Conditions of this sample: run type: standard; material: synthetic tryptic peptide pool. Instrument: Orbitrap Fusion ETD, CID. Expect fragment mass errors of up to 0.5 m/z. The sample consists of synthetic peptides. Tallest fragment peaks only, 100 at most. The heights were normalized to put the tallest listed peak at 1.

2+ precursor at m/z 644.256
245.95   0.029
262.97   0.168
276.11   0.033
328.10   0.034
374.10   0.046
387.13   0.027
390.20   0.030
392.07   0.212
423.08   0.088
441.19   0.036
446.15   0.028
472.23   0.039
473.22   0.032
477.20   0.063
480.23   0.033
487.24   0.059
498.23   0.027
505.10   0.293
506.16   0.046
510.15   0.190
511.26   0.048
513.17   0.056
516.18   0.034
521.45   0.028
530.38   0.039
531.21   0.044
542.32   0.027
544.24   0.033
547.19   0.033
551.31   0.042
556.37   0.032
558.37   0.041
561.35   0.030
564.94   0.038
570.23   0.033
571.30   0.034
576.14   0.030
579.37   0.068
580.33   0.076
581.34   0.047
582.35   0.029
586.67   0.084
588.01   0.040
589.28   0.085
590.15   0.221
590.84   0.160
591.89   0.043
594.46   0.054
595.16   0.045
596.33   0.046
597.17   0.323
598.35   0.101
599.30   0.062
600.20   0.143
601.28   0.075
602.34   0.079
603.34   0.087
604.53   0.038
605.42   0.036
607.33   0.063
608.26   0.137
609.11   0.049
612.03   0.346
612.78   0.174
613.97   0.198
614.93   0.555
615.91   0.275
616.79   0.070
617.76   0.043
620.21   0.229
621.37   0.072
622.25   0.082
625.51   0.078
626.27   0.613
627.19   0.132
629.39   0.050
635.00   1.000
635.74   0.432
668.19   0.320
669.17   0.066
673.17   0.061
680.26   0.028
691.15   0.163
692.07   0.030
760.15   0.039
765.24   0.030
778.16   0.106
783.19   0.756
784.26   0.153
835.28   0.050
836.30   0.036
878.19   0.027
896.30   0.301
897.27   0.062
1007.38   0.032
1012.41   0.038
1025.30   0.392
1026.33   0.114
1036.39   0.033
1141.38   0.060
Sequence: DM(+15.99)ELDASSM(+15.99)EK (near certain, 99%)
Modified residues: oxidation on M2 and oxidation on M9
Formula: C49H82N12O24S2
Backbone bonds with an ion: 10 of 10
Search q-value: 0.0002
Order not fixed by the main ion series: none
Assigned peaks:
262.97 b2+
276.11 y2+
374.10 b3-H2O+
392.07 b3+
423.08 y3+
477.20 a4+
505.10 b4+
506.16 b4+ isotope
510.15 y4+
511.26 y4+ isotope
586.67 y10++
597.17 y5+
598.35 y5+ isotope
620.21 b5+
621.37 b5+ isotope
635.00 prec-H2O++
668.19 y6+
669.17 y6+ isotope
673.17 b6-H2O+
691.15 b6+
692.07 b6+ isotope
760.15 b7-H2O+
765.24 y7-H2O+
778.16 b7+
783.19 y7+
784.26 y7+ isotope
896.30 y8+
897.27 y8+ isotope
1007.38 y9-H2O+
1012.41 b9+
1025.30 y9+
1026.33 y9+ isotope
1141.38 b10+